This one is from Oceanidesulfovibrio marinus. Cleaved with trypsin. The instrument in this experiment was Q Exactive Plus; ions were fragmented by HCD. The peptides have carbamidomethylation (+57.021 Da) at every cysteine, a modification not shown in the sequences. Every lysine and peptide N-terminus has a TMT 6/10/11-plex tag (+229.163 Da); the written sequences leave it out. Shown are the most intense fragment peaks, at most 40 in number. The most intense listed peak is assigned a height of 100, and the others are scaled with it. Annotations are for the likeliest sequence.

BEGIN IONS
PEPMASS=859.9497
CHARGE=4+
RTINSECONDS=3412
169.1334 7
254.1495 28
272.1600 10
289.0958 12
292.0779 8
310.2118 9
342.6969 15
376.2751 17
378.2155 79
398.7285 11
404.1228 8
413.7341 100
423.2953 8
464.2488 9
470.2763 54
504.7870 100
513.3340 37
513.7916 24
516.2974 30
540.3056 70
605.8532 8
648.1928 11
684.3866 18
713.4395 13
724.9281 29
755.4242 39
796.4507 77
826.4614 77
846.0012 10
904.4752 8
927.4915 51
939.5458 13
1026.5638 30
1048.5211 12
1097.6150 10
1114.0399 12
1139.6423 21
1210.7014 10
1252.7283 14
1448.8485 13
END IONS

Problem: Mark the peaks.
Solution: 376.2751 = y(1)+ +K | 513.3340 = y(2)+ +H | 796.4507 = y(5)+ +PAD | 398.7285 = y(5)++ | 927.4915 = y(6)+ +M | 464.2488 = y(6)++ | 1139.6423 = y(8)+ +LV | 1252.7283 = y(9)+ +L | 1448.8485 = y(11)+ +PV | 724.9281 = y(11)++ | 904.4752 = y(14)++ +DED | 1048.5211 = y(16)++ +CQ | 1114.0399 = y(17)++ +M | 516.2974 = b(3)+ +NTA | 684.3866 = b(5)+ +PA | 755.4242 = b(6)+ +A | 826.4614 = b(7)+ +A | 939.5458 = b(8)+ +I | 1097.6150 = b(10)+ +SA | 1210.7014 = b(11)+ +L | 254.1495 = internal AIS-H2O | 272.1600 = internal AIS | 289.0958 = internal CQ | 292.0779 = internal MC | 310.2118 = internal PVL | 404.1228 = internal CQD | 423.2953 = internal PVLL

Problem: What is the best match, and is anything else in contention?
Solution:
1. NTAPAAAISALMCQDEDPVLLVMPADHK, near certain, 99%

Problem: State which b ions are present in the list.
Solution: b3, b5, b6, b7, b8, b10 and b11.

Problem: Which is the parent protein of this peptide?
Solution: mannose-1-phosphate guanylyltransferase (E8L03_12975, A0ABX6NGU3), residues 86 to 113; the same sequence is also encoded elsewhere (other genes: 1).